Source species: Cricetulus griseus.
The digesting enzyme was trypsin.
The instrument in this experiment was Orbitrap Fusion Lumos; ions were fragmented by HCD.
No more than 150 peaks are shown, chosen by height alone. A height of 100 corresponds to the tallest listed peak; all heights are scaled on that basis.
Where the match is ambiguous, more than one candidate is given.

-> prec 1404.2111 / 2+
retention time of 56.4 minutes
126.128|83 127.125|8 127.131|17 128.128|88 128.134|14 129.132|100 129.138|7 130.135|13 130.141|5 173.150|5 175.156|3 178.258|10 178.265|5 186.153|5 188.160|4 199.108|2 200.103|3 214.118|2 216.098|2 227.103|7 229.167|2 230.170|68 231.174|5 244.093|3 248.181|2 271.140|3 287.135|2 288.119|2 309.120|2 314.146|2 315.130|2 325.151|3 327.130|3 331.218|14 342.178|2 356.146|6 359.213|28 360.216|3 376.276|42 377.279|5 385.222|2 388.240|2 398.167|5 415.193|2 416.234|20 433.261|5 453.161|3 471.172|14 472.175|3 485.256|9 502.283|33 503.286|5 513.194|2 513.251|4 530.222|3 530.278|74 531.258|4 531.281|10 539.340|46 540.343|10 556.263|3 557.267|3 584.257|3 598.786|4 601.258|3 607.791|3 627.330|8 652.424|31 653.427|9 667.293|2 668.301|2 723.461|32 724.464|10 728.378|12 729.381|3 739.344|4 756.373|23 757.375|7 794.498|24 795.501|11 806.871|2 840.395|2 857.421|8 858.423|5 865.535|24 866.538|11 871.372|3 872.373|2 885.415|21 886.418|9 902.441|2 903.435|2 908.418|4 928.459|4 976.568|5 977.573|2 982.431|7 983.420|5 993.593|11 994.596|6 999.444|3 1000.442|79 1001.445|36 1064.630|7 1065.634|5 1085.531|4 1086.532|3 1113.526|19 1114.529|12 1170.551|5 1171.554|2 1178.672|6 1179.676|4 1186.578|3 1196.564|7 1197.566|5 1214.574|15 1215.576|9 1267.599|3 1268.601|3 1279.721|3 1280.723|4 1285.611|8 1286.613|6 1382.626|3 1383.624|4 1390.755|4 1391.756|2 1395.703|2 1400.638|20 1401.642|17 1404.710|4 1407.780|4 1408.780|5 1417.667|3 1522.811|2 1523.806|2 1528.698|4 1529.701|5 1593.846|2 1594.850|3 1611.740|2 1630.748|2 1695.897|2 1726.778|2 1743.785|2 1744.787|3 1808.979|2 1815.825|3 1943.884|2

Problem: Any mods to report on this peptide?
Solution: Yes, modified as follows: a TMT 6/10/11-plex tag on the N-terminus and a TMT 6/10/11-plex tag on K22.

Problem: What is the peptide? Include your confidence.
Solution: {"[TMT6plex]-EGNPEEDLTADQTNAQAAALYK[TMT6plex]": "99%"}

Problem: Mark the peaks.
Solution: 376.28 [y1]; 539.34 [y2]; 652.42 [y3]; 723.46 [y4]; 794.50 [y5]; 865.54 [y6]; 993.59 [y7]; 1064.63 [y8]; 1178.67 [y9]; 1279.72 [y10]; 1407.78 [y11]; 1522.81 [y12]; 1593.85 [y13]; 359.21 [b1]; 416.23 [b2]; 530.28 [b3]; 627.33 [b4]; 756.37 [b5]; 885.42 [b6]; 1000.44 [b7]; 1113.53 [b8]; 1214.57 [b9]; 1285.61 [b10]; 1400.64 [b11]; 1528.70 [b12]; 1743.79 [b14]; 976.57 [y7-17]; 1390.76 [y11-17]; 513.25 [b3-17]; 739.34 [b5-17]; 982.43 [b7-18]; 983.42 [b7-17]; 1196.56 [b9-18]; 1267.60 [b10-18]; 1382.63 [b11-18]; 1383.62 [b11-17]; 1611.74 [b13-18]; 331.22 [a1]; 388.24 [a2]; 502.28 [a3]; 728.38 [a5]; 857.42 [a6]; 1085.53 [a8]; 1186.58 [a9]; 1395.70 [p-17^2+]; 199.11 [int PE-28]; 200.10 [int AQ]; 214.12 [int AAA]; 216.10 [int TN]; 227.10 [int PE]; 244.09 [int DQ]; 271.14 [int AQA]; 287.14 [int TNA]; 288.12 [int TAD]; 314.15 [int NAQ]; 315.13 [int ADQ]; 342.18 [int AQAA]; 356.15 [int PEE]; 398.17 [int GNPE]; 415.19 [int QTNA]; 471.17 [int PEED]; 584.26 [int PEEDL]; 230.17 [whole tag]; 126.13 [tag reporter]; 127.13 [tag reporter]; 127.13 [tag reporter]; 128.13 [tag reporter]; 128.13 [tag reporter]; 129.13 [tag reporter]; 129.14 [tag reporter]; 130.14 [tag reporter]; 130.14 [tag reporter]; 231.17 [whole tag iso1]; 360.22 [b1 iso1]; 377.28 [y1 iso1]; 472.18 [int PEED iso1]; 503.29 [a3 iso1]; 531.28 [b3 iso1]; 540.34 [y2 iso1]; 653.43 [y3 iso1]; 724.46 [y4 iso1]; 729.38 [a5 iso1]; 757.38 [b5 iso1]; 795.50 [y5 iso1]; 858.42 [a6 iso1]; 866.54 [y6 iso1]; 886.42 [b6 iso1]; 977.57 [y7-17 iso1]; 994.60 [y7 iso1]; 1001.45 [b7 iso1]; 1065.63 [y8 iso1]; 1086.53 [a8 iso1]; 1114.53 [b8 iso1]; 1179.68 [y9 iso1]; 1197.57 [b9-18 iso1]; 1215.58 [b9 iso1]; 1268.60 [b10-18 iso1]; 1280.72 [y10 iso1]; 1286.61 [b10 iso1]; 1391.76 [y11-17 iso1]; 1401.64 [b11 iso1]; 1408.78 [y11 iso1]; 1523.81 [y12 iso1]; 1529.70 [b12 iso1]; 1594.85 [y13 iso1]; 1744.79 [b14 iso1]